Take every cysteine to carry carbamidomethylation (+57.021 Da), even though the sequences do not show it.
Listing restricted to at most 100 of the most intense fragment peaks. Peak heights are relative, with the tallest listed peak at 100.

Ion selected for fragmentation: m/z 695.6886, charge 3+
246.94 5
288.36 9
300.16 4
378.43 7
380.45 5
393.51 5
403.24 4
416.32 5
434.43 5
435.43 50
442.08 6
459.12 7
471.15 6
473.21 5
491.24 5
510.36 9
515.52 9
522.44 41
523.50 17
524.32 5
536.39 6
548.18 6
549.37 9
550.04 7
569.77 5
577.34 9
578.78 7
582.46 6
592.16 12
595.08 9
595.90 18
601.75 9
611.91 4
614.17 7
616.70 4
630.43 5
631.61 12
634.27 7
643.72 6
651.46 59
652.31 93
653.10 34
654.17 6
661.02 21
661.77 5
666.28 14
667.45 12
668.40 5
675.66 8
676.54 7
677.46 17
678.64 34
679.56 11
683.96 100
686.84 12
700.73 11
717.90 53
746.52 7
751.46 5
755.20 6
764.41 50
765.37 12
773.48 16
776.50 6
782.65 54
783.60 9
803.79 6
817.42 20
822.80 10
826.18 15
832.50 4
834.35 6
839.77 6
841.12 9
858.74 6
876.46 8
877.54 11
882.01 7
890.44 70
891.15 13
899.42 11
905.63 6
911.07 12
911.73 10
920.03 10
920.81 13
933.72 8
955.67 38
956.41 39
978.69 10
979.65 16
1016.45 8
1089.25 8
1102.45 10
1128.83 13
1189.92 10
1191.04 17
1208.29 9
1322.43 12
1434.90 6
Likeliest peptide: VFSQSPSTDSATLIESFLR, 0.99
PTMs: none; Calculated monoisotopic mass: 2084.0426 Da; Error: +0.7 ppm; Cleavages seen: 12 of 18; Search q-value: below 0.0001; Measured neutral mass: 2084.044 Da; Stretches of unproven order: V1-F2, Q4-S5, P6-T8, D9-A11
Fragment assignments: 288.36 y2, 435.43 y3, 522.44 y4, 523.50 y4 13C, 549.37 b5, 595.90 b12-H2O^2, 651.46 y5, 652.31 b13-H2O^2, 717.90 b14^2, 746.52 y6-H2O, 764.41 y6, 765.37 y6 13C, 773.48 b15-H2O^2, 782.65 b15^2, 826.18 b16^2, 834.35 b8, 876.46 y16^2, 877.54 y7, 890.44 b17-H2O^2, 899.42 b17^2, 911.07 y17-H2O^2, 920.03 y17^2, 956.41 b18^2, 978.69 y8, 1434.90 b14

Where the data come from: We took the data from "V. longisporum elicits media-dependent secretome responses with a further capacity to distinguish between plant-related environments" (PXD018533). Species of origin: Verticillium longisporum. Digestion of the proteins employed trypsin. Setup: LTQ Orbitrap Velos, CID. Fragment masses are of low resolution, good to about 0.5 m/z.